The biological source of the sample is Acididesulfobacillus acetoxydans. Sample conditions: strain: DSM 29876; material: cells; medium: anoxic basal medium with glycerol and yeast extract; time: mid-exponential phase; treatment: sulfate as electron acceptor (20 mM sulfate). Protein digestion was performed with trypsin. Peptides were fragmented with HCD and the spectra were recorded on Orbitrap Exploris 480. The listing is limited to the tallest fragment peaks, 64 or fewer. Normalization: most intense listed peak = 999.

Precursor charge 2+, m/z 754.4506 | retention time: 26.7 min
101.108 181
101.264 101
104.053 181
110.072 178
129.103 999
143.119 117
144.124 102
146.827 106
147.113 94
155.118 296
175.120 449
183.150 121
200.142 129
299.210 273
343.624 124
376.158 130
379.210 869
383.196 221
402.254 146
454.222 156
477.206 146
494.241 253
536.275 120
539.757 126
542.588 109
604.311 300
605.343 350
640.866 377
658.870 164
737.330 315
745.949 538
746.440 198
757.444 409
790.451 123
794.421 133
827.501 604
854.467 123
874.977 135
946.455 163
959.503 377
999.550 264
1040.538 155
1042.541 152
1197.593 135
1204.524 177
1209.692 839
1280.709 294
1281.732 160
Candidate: KVAPLGDPIEITVR
Estimated confidence: very likely, 90%
Lower-ranked matches: -
Molecular formula: C68H118N18O20; Calculated monoisotopic mass: 1506.8770 Da; Matched intensity: 33%; Bonds covered: 5 of 13; Taxon: Acididesulfobacillus acetoxydans; Observed mass: 1506.887 Da; Residues the ladder does not order: K1-V2, P4-L5, G6-D7, P8-V13
Explained peaks: 101.108 a1, 175.120 y1, 299.210 b3, 383.196 int. PLGD, 605.343 y11^2, 640.866 y12^2, 658.870 b13-17^2, 827.501 y7, 999.550 y9, 1209.692 y11, 1280.709 y12